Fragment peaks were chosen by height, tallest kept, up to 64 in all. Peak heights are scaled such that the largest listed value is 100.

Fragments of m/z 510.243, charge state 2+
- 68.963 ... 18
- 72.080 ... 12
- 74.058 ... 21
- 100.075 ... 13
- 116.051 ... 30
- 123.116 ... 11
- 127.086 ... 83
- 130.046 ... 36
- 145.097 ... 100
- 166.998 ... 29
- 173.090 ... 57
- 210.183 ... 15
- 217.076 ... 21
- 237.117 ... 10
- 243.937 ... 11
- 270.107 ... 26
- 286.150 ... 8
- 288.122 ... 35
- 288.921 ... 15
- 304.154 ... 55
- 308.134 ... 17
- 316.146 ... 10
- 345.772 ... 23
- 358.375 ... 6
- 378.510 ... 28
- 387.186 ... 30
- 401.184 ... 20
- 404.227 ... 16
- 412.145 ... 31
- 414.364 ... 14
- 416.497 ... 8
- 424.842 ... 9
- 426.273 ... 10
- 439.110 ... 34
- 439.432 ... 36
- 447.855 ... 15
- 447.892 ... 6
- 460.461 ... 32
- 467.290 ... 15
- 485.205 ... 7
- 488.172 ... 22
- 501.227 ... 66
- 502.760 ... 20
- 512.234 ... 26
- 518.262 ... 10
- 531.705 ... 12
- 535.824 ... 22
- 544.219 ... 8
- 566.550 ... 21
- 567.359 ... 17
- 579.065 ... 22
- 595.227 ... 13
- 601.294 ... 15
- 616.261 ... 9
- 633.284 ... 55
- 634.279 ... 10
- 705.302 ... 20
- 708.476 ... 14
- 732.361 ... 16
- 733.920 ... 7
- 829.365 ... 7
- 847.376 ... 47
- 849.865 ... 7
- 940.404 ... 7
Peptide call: ATDVDVDER, 0.90
Calculated monoisotopic mass: 1018.4567 Da
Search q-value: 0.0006
Source protein: NAD(P)/FAD-dependent oxidoreductase (ndh, I3R533)
Annotation: 145.097 = a2, 501.227 = p-H2O²⁺, 173.090 = b2, 633.284 = y5, 847.376 = y7, 288.122 = b3, 387.186 = b4, 270.107 = b3-H2O, 401.184 = y3-H2O, 732.361 = y6, 601.294 = b6, 72.080 = imm(V), 518.262 = y4, 616.261 = y5-NH3, 286.150 = y2-H2O, 829.365 = y7-H2O

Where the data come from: Source species: Haloferax mediterranei ATCC 33500. The study characterises the membrane proteome of the haloarchaeon Haloferax mediterranei grown anaerobically with nitrate (denitrifying conditions). Membranes were solubilised with Triton X-100 into micelles, which were enriched for denitrification enzymes by two anion-exchange chromatography steps, and the crude extract and eluates were analysed by LC-MS/MS. The sample: strain: R-4 (ATCC 33500); material: membrane fraction (detergent micelles); genotype: wild type; treatment: anaerobic with 50 mM nitrate (denitrifying); time: 6 days anaerobic incubation; medium: 20% salt water with 0.5% yeast extract; extract: Triton X-100 solubilised membrane proteins; method: reversed-phase peptide LC, positive ESI QTOF, Auto MS/MS. For digestion, trypsin was used. Acquired with CID fragmentation.